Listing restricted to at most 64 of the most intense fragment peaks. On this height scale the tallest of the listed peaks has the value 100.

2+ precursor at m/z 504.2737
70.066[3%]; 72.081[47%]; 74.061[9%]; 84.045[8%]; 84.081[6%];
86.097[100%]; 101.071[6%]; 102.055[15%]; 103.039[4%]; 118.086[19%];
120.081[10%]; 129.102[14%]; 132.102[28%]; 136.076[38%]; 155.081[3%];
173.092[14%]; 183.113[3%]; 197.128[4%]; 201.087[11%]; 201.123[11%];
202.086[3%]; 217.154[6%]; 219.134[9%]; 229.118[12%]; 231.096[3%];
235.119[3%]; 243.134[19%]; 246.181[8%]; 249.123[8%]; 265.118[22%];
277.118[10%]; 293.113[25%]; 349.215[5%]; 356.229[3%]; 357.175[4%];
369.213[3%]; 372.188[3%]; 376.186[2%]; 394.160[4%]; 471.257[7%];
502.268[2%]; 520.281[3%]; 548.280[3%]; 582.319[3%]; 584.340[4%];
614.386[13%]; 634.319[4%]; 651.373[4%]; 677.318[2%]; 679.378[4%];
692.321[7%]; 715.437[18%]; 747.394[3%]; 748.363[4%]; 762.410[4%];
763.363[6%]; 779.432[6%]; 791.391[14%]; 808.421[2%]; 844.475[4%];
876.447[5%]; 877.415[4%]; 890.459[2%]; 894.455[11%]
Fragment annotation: 132.10 [y1+ +L]; 651.37 [y5+]; 779.43 [y6+ +Q]; 894.46 [y7+ +D]; 229.12 [b2+ +ID]; 357.18 [b3+ +Q]; 584.34 [b5+ +KV]; 747.39 [b6+ +Y]; 876.45 [b7+ +E]; 243.13 [y2-H2O+]; 762.41 [y6-NH3+]; 201.12 [a2+]; 265.12 [int. YE-CO]; 293.11 [int. YE]; 356.23 [int. QKV]; 372.19 [int. DQK]; 471.26 [int. DQKV]; 520.28 [int. KVYE]; 72.08 [imm(V)]; 84.05 [imm(E-H2O)]; 84.08 [imm(K-NH3)]; 86.10 [imm(L/I)]; 101.07 [imm(Q)]; 102.06 [imm(E)]; 136.08 [imm(Y)]
Best hit: IDQKVYEL, probability 40%; or IDQKVYEI, probability 40%; or IDKYNIEL, probability 15%
Measured neutral mass: 1006.533 Da

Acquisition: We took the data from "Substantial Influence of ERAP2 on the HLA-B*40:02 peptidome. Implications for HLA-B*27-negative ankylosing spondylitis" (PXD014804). The sample was sourced from Homo sapiens. Recorded for this sample: strain: HMy2.C1R transfected with HLA-B*40:02; material: B lymphoblastoid cells; extract: HLA class I-bound peptides (W6/32 immunoaffinity, acid elution). Digestion: none; peptides measured without protease treatment. Acquisition: HCD on Q Exactive.